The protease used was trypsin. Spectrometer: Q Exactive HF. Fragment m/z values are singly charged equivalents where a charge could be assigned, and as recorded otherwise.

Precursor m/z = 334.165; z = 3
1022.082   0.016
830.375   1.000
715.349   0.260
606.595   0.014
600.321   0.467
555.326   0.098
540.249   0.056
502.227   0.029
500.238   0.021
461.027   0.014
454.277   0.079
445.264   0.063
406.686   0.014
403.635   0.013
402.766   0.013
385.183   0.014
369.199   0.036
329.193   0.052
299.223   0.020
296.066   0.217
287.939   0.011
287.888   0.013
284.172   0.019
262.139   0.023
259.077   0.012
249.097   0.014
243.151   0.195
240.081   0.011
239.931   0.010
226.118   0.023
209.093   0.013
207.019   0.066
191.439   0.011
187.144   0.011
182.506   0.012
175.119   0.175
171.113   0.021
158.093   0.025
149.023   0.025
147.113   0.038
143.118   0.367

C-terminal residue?
Residue: arginine (R).

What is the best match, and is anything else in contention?
GLDDDRGPR, 99%

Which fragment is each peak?
y1 175.119 | y3 329.193 | y4^2 243.151 | y5 600.321 | y6 715.349 | y7 830.375 | b2 171.113 | y1-NH3 158.093 | y7-H2O^2 406.686 | a2 143.118

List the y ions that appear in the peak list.
y1, y3, y4, y5, y6 and y7.